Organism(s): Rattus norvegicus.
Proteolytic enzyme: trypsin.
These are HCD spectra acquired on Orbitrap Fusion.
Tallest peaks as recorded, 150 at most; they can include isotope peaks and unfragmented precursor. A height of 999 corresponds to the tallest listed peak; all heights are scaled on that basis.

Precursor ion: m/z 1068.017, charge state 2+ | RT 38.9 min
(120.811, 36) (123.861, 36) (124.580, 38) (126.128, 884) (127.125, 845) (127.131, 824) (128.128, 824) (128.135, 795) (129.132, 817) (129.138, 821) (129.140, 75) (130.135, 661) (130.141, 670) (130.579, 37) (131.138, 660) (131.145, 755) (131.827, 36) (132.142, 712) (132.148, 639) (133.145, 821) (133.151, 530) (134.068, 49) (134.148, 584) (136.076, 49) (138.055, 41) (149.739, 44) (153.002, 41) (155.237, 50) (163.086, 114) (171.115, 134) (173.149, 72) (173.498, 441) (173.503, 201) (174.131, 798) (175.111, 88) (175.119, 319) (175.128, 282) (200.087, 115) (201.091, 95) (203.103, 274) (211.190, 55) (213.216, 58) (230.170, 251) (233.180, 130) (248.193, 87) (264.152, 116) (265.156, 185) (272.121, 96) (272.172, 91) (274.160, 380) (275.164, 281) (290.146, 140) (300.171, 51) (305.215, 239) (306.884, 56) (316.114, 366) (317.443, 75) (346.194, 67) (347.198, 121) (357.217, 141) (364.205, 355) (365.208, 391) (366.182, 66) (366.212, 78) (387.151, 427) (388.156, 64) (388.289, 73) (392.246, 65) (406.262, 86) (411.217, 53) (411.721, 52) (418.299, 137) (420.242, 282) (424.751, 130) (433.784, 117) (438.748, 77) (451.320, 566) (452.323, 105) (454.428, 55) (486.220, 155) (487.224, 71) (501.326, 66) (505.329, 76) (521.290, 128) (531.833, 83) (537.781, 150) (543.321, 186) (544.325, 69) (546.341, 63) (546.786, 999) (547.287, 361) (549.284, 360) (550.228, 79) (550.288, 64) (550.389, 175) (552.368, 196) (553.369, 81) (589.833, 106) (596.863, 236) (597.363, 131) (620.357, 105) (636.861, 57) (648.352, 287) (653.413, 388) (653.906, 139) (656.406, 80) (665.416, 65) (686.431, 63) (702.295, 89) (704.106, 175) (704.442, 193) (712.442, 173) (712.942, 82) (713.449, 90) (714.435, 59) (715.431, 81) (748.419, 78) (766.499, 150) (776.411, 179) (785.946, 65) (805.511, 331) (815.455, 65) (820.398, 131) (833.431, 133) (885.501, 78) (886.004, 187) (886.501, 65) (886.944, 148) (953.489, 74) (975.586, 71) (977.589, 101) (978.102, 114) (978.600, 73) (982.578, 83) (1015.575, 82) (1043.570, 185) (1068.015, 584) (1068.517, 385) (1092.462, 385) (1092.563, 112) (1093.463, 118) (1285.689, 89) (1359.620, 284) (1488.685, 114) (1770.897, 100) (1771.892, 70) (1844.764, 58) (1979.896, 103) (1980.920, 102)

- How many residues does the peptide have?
  It contains 16 residues.

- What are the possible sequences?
  [TMTpro]-DEVQGPIPSTQEMEDR
Probability: 99%

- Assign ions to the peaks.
  126.128 [reporter ion] | 127.125 [reporter ion] | 127.131 [reporter ion] | 128.128 [reporter ion] | 128.135 [reporter ion] | 129.132 [reporter ion] | 129.138 [reporter ion] | 129.140 [reporter ion] | 130.135 [reporter ion] | 130.141 [reporter ion] | 131.138 [reporter ion] | 131.145 [reporter ion] | 132.142 [reporter ion] | 132.148 [reporter ion] | 133.145 [reporter ion] | 133.151 [reporter ion] | 134.148 [reporter ion] | 175.119 [y1] | 290.146 [y2] | 305.215 [intact tag] | 392.246 [a1] | 420.242 [b1] | 521.290 [a2] | 549.284 [b2] | 550.228 [y4] | 550.288 [b2 iso1] | 620.357 [a3] | 648.352 [b3] | 748.419 [a4] | 776.411 [b4] | 833.431 [b5] | 1015.575 [a7] | 1043.570 [b7] | 1068.015 [precursor^2+] | 1068.517 [precursor^2+ iso1] | 1092.462 [y9] | 1093.463 [y9 iso1] | 1359.620 [y12]